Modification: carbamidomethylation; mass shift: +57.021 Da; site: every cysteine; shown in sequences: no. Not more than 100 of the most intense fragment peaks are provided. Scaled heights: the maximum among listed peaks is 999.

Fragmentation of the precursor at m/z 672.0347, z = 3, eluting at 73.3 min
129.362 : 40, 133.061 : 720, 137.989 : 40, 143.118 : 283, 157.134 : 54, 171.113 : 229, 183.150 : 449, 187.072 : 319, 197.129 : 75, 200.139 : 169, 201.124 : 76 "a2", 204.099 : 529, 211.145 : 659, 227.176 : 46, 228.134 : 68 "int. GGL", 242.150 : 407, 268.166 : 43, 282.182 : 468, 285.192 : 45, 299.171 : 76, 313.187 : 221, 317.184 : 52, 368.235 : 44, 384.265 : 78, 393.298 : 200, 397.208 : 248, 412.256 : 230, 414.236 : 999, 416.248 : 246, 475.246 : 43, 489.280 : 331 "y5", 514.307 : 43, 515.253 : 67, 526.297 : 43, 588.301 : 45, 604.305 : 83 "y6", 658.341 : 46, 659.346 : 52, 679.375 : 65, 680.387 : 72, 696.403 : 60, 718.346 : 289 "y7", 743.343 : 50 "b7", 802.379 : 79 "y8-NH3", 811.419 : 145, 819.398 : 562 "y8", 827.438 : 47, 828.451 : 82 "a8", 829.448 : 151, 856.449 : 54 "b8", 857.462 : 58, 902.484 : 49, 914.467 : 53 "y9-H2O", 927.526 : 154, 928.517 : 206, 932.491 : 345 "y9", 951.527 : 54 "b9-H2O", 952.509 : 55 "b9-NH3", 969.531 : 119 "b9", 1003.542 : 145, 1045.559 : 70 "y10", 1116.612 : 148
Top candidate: LDINTEGLLLLTNDGGLSR (prob. 0.90)
Formula: C86H148N24O31; Calculated mass: 2013.0742 Da; Explained intensity: 22%; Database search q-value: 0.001

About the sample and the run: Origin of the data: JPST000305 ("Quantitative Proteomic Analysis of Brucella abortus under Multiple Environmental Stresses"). Species: Brucella abortus. Peptides were produced with trypsin as the protease. The instrument used was Q Exactive.